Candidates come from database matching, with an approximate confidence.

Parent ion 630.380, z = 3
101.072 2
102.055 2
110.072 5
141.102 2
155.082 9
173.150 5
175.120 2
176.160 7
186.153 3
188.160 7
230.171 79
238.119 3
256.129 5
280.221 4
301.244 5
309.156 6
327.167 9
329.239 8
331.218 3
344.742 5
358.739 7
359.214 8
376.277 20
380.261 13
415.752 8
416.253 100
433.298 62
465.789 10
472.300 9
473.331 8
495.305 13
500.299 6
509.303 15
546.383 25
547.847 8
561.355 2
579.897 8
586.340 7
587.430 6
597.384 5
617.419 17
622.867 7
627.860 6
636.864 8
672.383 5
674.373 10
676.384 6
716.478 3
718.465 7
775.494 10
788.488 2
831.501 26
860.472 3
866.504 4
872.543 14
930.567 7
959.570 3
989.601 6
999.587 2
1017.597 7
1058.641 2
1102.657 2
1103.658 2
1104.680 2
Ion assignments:
376.277: y(1) +K[TMT6plex]
433.298: y(2) +G
546.383: y(3) +I
617.419: y(4) +A
718.465: y(5) +T
775.494: y(6) +G
872.543: y(7) +P
959.570: y(8) +S
1058.641: y(9) +V
587.430: b(1) +[TMT6plex]-K[TMT6plex]
716.478: b(2) +E
358.739: b(2)²⁺
831.501: b(3) +D
416.253: b(3)²⁺
930.567: b(4) +V
465.789: b(4)²⁺
1017.597: b(5) +S
509.303: b(5)²⁺
586.340: b(7)²⁺ +PG
636.864: b(8)²⁺ +T
672.383: b(9)²⁺ +A
999.587: b(5)-H2O
500.299: b(5)-H2O²⁺
627.860: b(8)-H2O²⁺
989.601: a(5)
155.082: internal PG
238.119: internal PGT-H2O
256.129: internal PGT
327.167: internal PGTA
102.055: Imm-E
230.171: whole tag
Top candidate: [TMT6plex]-K[TMT6plex]EDVSPGTAIGK[TMT6plex]
Conf.: strong, 90%
Molecular formula: C75[13C]12H148N17[15N]3O25
Calculated monoisotopic mass: 1888.1238 Da
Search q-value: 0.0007
Cleavage: one end was not made by the enzyme
Order not shown by the fragments: none

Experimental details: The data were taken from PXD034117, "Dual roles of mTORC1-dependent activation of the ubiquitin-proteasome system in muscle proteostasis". Sample source (organism): Mus musculus. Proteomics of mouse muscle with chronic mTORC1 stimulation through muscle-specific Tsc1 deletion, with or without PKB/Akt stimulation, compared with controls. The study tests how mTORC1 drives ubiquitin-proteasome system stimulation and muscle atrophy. Recorded for this sample: material: skeletal muscle. enzyme=trypsin. The instrument used was Q Exactive HF.